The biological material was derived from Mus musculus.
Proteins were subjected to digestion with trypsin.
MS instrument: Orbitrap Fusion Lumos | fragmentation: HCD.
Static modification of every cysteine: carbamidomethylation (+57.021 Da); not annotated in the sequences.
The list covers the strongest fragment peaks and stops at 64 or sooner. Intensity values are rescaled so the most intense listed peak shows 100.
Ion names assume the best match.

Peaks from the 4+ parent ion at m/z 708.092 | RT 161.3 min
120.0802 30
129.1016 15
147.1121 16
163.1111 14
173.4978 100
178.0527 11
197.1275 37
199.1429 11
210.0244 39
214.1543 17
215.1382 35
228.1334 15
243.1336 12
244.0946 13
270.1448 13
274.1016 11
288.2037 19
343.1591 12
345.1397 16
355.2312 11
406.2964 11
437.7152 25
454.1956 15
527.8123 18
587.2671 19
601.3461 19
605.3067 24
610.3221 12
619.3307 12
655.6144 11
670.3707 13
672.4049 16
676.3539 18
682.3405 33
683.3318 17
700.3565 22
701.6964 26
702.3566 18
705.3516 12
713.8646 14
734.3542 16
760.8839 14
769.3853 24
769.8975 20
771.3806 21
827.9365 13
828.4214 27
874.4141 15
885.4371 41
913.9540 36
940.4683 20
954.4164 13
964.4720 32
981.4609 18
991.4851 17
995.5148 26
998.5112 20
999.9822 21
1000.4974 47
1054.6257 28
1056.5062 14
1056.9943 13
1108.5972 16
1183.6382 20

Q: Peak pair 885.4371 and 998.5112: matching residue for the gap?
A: The distance between the peaks is 113.0741, which fits the residue mass of leucine or isoleucine (L/I), 113.0841.

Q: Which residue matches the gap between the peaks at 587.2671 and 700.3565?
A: Difference 113.0894, in line with leucine or isoleucine (L/I) (residue mass 113.0841).

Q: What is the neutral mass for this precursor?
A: 2828.339 Da, i.e. (m/z − 1.00728) × 4.

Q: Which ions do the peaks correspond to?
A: 147.1121 y1 +K, 885.4371 y7, 998.5112 y8 +I, 1183.6382 y10 +GK, 713.8646 y12++ +QD, 771.3806 y13++ +D, 913.9540 y16++ +GDL, 964.4720 y17++ +T, 999.9822 y18++ +A, 243.1336 b2 +EI, 587.2671 b5 +TEN, 700.3565 b6 +L, 129.1016 y1-H2O, 1108.5972 y9-H2O, 705.3516 y12-NH3++, 991.4851 y18-NH3++, 1056.5062 y19-H2O++, 1056.9943 y19-NH3++, 682.3405 b6-H2O, 683.3318 b6-NH3, 215.1382 a2, 274.1016 int(TGD), 345.1397 int(TEN), 120.0802 immonium F

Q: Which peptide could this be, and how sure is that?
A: EITENLMATGDLDQDGKISFDEFIK
ID confidence: very high

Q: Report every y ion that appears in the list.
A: y1, y7, y8, y10, y12, y13, y16, y17 and y18.

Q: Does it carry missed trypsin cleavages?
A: Yes; the enzyme missed 1, after K17.

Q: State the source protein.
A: Plastin-2 (Lcp1, Q61233), residues 52 to 76.